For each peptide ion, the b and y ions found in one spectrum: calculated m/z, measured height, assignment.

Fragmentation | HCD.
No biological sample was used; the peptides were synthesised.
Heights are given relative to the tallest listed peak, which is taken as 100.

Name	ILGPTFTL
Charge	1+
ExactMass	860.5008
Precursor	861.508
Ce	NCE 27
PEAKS
(227.175,3) "b2+"
(233.150,4) "y2+"
(284.197,5) "b3+"
(380.218,12) "y3+"
(381.250,2) "b4+"
(481.266,2) "y4+"
(482.297,10) "b5+"
(578.318,61) "y5+"
(629.366,36) "b6+"
(635.340,100) "y6+"
(730.413,19) "b7+"
(748.424,17) "y7+"

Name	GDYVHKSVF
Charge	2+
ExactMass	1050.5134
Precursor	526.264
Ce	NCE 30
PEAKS
(166.086,100) "y1+"
(173.056,17) "b2+"
(265.155,17) "y2+"
(336.119,55) "b3+"
(394.190,35) "b7++"
(440.240,60) "y7++"
(443.725,59) "b8++"
(480.282,31) "y4+"
(497.753,17) "y8++"
(572.246,22) "b5+"
(617.341,83) "y5+"
(700.341,22) "b6+"
(716.409,25) "y6+"
(787.373,35) "b7+"
(886.442,24) "b8+"

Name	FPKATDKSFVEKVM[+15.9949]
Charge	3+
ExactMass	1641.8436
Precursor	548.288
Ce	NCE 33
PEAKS
(166.053,68) "y1+"
(245.128,36) "b2+"
(265.122,40) "y2+"
(311.167,8) "y5++"
(373.223,12) "b3+"
(384.702,8) "y6++"
(393.217,44) "y3+"
(394.719,20) "b7++"
(438.235,44) "b8++"
(444.261,16) "b4+"
(492.265,16) "y8++"
(511.769,20) "b9++"
(522.259,88) "y4+"
(545.308,12) "b5+"
(549.779,4) "y9++"
(561.303,8) "b10++"
(600.302,24) "y10++"
(621.328,100) "y5+"
(635.821,72) "y11++"
(660.335,28) "b6+"
(689.872,8) "b12++"
(699.869,76) "y12++"
(739.406,16) "b13++"
(748.395,44) "y13++"
(768.396,44) "y6+"
(788.430,24) "b7+"
(855.428,36) "y7+"
(875.462,8) "b8+"
(983.523,8) "y8+"

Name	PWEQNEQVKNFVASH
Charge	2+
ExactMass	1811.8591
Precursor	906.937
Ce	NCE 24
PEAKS
(156.077,100) "y1+"
(243.109,84) "y2+"
(284.139,43) "b2+"
(314.146,78) "y3+"
(413.182,25) "b3+"
(413.214,14) "y4+"
(541.241,23) "b4+"
(560.283,16) "y5+"
(655.283,11) "b5+"
(674.326,30) "y6+"
(700.849,17) "y12++"
(750.367,3) "b12++"
(765.371,57) "y13++"
(784.326,24) "b6+"
(785.886,7) "b13++"
(802.421,45) "y7+"
(829.402,24) "b14++"
(858.410,44) "y14++"
(901.489,21) "y8+"
(912.385,23) "b7+"
(1011.453,46) "b8+"
(1029.548,17) "y9+"
(1139.548,15) "b9+"
(1158.590,20) "y10+"
(1253.591,8) "b10+"
(1272.633,21) "y11+"
(1400.692,34) "y12+"
(1499.728,33) "b12+"
(1529.734,19) "y13+"
(1570.765,34) "b13+"
(1657.797,27) "b14+"

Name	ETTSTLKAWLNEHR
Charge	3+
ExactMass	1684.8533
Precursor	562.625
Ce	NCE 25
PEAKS
(156.593,2) "y2++"
(175.119,6) "y1+"
(231.098,19) "b2+"
(278.135,11) "y4++"
(312.178,13) "y2+"
(334.677,11) "y5++"
(427.717,6) "y6++"
(441.220,11) "y3+"
(463.236,6) "y7++"
(527.283,19) "y8++"
(555.263,62) "y4+"
(583.825,30) "y9++"
(634.349,43) "y10++"
(668.347,26) "y5+"
(677.865,62) "y11++"
(728.389,100) "y12++"
(778.913,13) "y13++"
(854.427,6) "y6+"
(925.464,6) "y7+"
(1018.520,2) "b9+"

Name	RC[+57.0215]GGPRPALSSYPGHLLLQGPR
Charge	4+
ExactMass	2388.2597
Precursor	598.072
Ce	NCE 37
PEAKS
(159.073,3) "b2++"
(175.119,12) "y1+"
(272.172,2) "y2+"
(329.193,7) "y3+"
(342.672,3) "b6++"
(431.182,2) "b4+"
(457.252,8) "y4+"
(467.285,3) "y8++"
(526.775,2) "b10++"
(528.235,2) "b5+"
(531.928,10) "b15+++"
(544.322,4) "y10++"
(569.623,2) "b16+++"
(570.336,18) "y5+"
(607.318,2) "b17+++"
(651.822,35) "b12++"
(683.420,42) "y6+"
(700.349,5) "b13++"
(712.886,11) "y13++"
(728.859,100) "b14++"
(796.504,27) "y7+"
(933.563,3) "y8+"
(990.584,5) "y9+"
(1087.637,5) "y10+"

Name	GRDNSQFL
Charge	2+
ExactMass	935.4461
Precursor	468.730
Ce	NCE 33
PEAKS
(132.102,28) "y1+"
(214.130,2) "b2+"
(265.620,10) "b5++"
(279.170,30) "y2+"
(329.157,3) "b3+"
(329.649,2) "b6++"
(403.183,1) "b7++"
(443.200,12) "b4+"
(530.232,22) "b5+"
(658.290,100) "b6+"
(805.359,21) "b7+"

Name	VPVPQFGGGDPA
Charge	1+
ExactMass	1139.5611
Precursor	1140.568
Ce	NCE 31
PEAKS
(187.108,16) "y2+"
(197.128,11) "b2+"
(296.197,8) "b3+"
(393.250,7) "b4+"
(473.199,5) "y6+"
(521.308,10) "b5+"
(620.267,20) "y7+"
(668.377,10) "b6+"
(725.398,3) "b7+"
(748.326,3) "y8+"
(782.420,3) "b8+"
(845.379,100) "y9+"
(954.468,52) "b10+"
(1041.500,7) "y11+"

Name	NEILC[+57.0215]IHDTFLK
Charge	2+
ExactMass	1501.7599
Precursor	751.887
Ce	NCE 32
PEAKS
(147.113,14) "y1+"
(244.093,100) "b2+"
(260.197,11) "y2+"
(357.177,62) "b3+"
(407.265,4) "y3+"
(470.261,8) "b4+"
(508.313,14) "y4+"
(517.260,9) "y8++"
(573.802,15) "y9++"
(623.340,15) "y5+"
(630.344,16) "y10++"
(694.866,3) "y11++"
(743.376,7) "b6+"
(760.399,36) "y6+"
(873.483,20) "y7+"
(880.435,3) "b7+"
(995.461,4) "b8+"
(1033.514,52) "y8+"
(1096.509,4) "b9+"
(1146.598,63) "y9+"
(1243.578,5) "b10+"
(1259.682,19) "y10+"
(1356.662,3) "b11+"

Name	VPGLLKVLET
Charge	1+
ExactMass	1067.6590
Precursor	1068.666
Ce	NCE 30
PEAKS
(197.128,4) "b2+"
(254.150,11) "b3+"
(367.234,35) "b4+"
(480.318,57) "b5+"
(589.356,32) "y5+"
(608.413,100) "b6+"
(702.440,11) "y6+"
(707.481,100) "b7+"
(815.524,2) "y7+"
(820.565,65) "b8+"
(872.545,7) "y8+"
(949.608,59) "b9+"
(969.598,13) "y9+"